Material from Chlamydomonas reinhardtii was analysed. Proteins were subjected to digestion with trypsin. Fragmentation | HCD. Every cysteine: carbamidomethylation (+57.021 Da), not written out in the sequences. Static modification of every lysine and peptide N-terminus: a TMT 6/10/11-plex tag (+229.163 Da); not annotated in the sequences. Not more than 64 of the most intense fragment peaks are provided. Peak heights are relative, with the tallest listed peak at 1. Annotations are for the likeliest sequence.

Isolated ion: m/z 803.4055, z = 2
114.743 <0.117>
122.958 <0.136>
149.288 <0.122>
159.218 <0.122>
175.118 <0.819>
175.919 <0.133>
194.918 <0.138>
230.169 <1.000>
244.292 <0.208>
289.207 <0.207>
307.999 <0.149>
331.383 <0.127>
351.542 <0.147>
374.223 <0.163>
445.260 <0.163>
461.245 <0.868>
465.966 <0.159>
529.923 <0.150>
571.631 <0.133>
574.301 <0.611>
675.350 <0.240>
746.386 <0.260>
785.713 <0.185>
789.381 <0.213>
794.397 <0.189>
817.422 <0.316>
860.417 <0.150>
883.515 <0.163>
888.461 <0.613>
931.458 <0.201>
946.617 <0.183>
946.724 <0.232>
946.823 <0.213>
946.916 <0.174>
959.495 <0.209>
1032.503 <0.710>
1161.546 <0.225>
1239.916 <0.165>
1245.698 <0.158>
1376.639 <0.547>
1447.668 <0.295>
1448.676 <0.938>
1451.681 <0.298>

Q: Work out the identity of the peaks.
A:
m/z 230.169: intact tag
m/z 461.245: y5
m/z 175.118: y1
m/z 1032.503: y12
m/z 888.461: b8
m/z 574.301: b4
m/z 817.422: b7
m/z 746.386: b6
m/z 675.350: b5
m/z 1161.546: y13
m/z 789.381: y9
m/z 959.495: b9
m/z 289.207: a1
m/z 931.458: y11
m/z 794.397: prec-H2O++
m/z 445.260: b3
m/z 374.223: b2
m/z 860.417: y10

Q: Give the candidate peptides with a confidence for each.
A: SGAETAAAAGEGGTAR (99%)